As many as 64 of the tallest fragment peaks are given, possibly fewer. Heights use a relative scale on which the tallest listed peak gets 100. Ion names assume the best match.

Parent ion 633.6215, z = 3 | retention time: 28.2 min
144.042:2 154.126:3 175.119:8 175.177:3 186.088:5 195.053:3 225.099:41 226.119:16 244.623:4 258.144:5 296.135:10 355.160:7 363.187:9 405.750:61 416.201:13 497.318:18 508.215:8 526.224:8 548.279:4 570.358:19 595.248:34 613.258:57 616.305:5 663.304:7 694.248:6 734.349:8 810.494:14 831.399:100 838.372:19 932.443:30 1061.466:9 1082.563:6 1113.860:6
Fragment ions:
m/z 363.187: y3 +SEK
m/z 663.304: y5 +YH
m/z 734.349: y6 +A
m/z 831.399: y7 +P
m/z 416.201: y7^2
m/z 932.443: y8 +T
m/z 225.099: b2 +SH
m/z 296.135: b3 +A
m/z 526.224: b5 +TE
m/z 613.258: b6 +S
m/z 838.372: b8 +PQ
m/z 258.144: y2-18
m/z 508.215: b5-18
m/z 595.248: b6-18
m/z 226.119: internal PQ
m/z 355.160: internal PQE
Proposed peptide: SHATESPQETPAYHSEK (0.99)
Calculated monoisotopic mass: 1897.8442 Da
Cleavages seen: 10 of 16
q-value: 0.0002
Measured neutral mass: 1897.843 Da
Stretches of unproven order: S1-H2, T4-E5, P7-Q8, Y13-H14, S15-K17

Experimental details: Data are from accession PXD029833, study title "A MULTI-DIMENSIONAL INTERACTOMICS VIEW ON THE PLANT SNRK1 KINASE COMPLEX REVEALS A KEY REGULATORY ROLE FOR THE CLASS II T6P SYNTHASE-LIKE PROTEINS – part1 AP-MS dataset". Species sampled: Arabidopsis thaliana. Peptides were produced with trypsin as the protease.